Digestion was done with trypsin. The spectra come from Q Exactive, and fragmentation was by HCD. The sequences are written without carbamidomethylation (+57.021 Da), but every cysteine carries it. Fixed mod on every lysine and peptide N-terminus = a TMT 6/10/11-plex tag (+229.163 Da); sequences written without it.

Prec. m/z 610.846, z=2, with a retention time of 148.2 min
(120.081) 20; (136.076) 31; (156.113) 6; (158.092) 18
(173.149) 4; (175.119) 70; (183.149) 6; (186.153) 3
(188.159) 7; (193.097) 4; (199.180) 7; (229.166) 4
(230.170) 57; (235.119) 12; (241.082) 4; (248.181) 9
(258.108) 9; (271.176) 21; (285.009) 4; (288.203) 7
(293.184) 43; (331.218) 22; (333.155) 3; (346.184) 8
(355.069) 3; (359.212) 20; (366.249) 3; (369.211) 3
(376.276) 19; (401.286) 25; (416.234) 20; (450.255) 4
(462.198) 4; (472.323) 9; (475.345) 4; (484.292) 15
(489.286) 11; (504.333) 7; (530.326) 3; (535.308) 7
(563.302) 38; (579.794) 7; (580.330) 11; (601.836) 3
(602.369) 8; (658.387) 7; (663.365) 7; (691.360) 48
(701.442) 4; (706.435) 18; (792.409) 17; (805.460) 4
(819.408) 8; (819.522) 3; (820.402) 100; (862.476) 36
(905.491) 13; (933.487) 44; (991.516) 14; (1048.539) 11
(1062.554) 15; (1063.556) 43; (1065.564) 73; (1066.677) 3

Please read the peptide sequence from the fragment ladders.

The precursor at m/z 610.846, charge 2+, has a neutral mass of 1219.677 Da.

y series from the C-terminal end, starting value H2O + H+ (19.018):
y1 175.119: +156.101 = R
y2 288.203: +113.084 = L/I
y3 401.286: +113.083 = L/I
y4 530.326: +129.040 = E
y5 658.387: +128.061 = Q
y6 805.460: +147.073 = F
y7 862.476: +57.016 = G
Mass difference, last y ion to MH+: 358.21 = E with the terminal +229.16

The b-ion series, read from the N-terminus, with a start of 1.007 (one proton):
b1 359.212: +358.205 = E with the terminal +229.16
b2 416.234: +57.022 = G
b3 563.302: +147.068 = F
b4 691.360: +128.058 = Q
b5 820.402: +129.042 = E
b6 933.487: +113.085 = L/I
Step from the final b ion to the whole peptide (MH+ - H2O): 269.19 = a gap, perhaps L/I + R

The match is the peptide EGFQELLR. Its calculated mass is 1219.676 Da. The ladders do not distinguish L from I.

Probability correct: 0.99
Peak labels:
| m/z | ion |
|---|---|
| 120.081 | imm. F |
| 158.092 | y1-17 |
| 175.119 | y1 |
| 230.170 | tag ion |
| 258.108 | internal-QE |
| 271.176 | y2-17 |
| 288.203 | y2 |
| 331.218 | a1 |
| 333.155 | internal-GFQ |
| 359.212 | b1 |
| 401.286 | y3 |
| 416.234 | b2 |
| 462.198 | internal-GFQE |
| 530.326 | y4 |
| 535.308 | a3 |
| 563.302 | b3 |
| 601.836 | precursor-18^2+ |
| 658.387 | y5 |
| 663.365 | a4 |
| 691.360 | b4 |
| 792.409 | a5 |
| 805.460 | y6 |
| 820.402 | b5 |
| 862.476 | y7 |
| 905.491 | a6 |
| 933.487 | b6 |